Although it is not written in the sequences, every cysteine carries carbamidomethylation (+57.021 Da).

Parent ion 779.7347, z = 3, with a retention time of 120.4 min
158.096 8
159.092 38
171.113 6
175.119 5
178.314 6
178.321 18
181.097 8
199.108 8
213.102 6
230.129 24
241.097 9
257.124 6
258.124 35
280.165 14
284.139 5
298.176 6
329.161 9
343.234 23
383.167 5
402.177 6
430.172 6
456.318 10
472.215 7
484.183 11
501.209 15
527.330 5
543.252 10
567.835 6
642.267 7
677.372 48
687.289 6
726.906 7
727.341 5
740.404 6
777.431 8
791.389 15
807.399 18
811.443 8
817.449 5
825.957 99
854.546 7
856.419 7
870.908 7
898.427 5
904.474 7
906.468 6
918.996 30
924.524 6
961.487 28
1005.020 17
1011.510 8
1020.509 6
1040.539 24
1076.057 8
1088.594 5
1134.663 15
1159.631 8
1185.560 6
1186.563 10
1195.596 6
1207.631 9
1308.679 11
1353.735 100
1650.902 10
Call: WAAGDWPTVPGESERIELPVK
Est. probability: 0.99
Modified residues: none; Formula: C107H161N27O32; Precursor mass error: +0.9 ppm; Intensity explained: 64%; Observed mass: 2336.182 Da; Order not shown by the fragments: G4-D5, P10-E14, R15-E17, P19-K21
Ion assignments:
m/z 159.09: imm. W
m/z 171.11: int. PT-28
m/z 181.10: int. PT-18
m/z 199.11: int. PT
m/z 230.13: a2
m/z 258.12: b2
m/z 280.17: int. PTV-18
m/z 284.14: int. WP
m/z 298.18: int. PTV
m/z 329.16: b3
m/z 343.23: y3
m/z 430.17: int. AGDW
m/z 456.32: y4
m/z 501.21: b5
m/z 677.37: y12(2+)
m/z 687.29: b6
m/z 726.91: y13(2+)
m/z 777.43: y14(2+)
m/z 817.45: y15-17(2+)
m/z 825.96: y15(2+)
m/z 854.55: y7
m/z 919.00: y16(2+)
m/z 1005.02: y18(2+)
m/z 1040.54: y19(2+)
m/z 1076.06: y20(2+)
m/z 1353.74: y12
m/z 1650.90: y15

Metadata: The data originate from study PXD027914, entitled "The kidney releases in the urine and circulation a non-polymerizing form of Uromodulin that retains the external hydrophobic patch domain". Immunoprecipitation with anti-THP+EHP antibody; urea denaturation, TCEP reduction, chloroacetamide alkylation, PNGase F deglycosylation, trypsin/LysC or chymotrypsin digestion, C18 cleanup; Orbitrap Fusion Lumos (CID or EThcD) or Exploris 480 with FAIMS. Conditions of this sample: organism: Homo sapiens; method: Orbitrap Fusion Lumos, trypsin digest, EThcD. Digested with trypsin. The fragments were produced by HCD.